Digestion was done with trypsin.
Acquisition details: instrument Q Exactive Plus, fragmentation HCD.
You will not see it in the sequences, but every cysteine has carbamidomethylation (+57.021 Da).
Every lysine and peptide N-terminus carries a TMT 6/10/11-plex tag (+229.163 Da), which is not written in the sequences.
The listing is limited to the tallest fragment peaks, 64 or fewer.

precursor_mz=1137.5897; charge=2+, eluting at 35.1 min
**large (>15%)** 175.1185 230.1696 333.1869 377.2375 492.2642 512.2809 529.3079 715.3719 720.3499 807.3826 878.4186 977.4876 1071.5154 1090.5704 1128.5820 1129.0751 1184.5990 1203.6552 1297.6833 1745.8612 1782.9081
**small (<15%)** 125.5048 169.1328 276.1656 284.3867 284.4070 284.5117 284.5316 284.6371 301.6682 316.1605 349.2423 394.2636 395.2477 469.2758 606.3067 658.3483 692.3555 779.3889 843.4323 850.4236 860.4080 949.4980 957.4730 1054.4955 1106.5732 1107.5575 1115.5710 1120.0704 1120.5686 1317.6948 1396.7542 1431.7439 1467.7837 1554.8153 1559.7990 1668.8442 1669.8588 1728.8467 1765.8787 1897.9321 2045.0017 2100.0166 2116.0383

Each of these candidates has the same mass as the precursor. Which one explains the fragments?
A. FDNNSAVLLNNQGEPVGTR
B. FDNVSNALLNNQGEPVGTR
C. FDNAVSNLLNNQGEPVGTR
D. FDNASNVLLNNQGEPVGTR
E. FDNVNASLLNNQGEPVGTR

Chosen: A (FDNNSAVLLNNQGEPVGTR). Matched ions (b and y): 29 for A, 25 for B, 25 for C, 27 for D and 25 for E.

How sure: 99%
Ions assigned:
175.1185 → y1 +R
276.1656 → y2 +T
333.1869 → y3 +G
529.3079 → y5 +PV
658.3483 → y6 +E
715.3719 → y7 +G
843.4323 → y8 +Q
957.4730 → y9 +N
1071.5154 → y10 +N
1184.5990 → y11 +L
1297.6833 → y12 +L
1396.7542 → y13 +V
1467.7837 → y14 +A
1554.8153 → y15 +S
1782.9081 → y17 +NN
1897.9321 → y18 +D
377.2375 → b1 +F
492.2642 → b2 +D
606.3067 → b3 +N
720.3499 → b4 +N
807.3826 → b5 +S
878.4186 → b6 +A
977.4876 → b7 +V
1090.5704 → b8 +L
1203.6552 → b9 +L
1317.6948 → b10 +N
1431.7439 → b11 +N
1559.7990 → b12 +Q
1745.8612 → b14 +GE
316.1605 → y3-17
512.2809 → y5-17
1054.4955 → y10-17
1765.8787 → y17-17
860.4080 → b6-18
1728.8467 → b14-17
349.2423 → a1
692.3555 → a4
779.3889 → a5
850.4236 → a6
949.4980 → a7
1128.5820 → prec-18^2
1129.0751 → prec-17^2
230.1696 → tag ion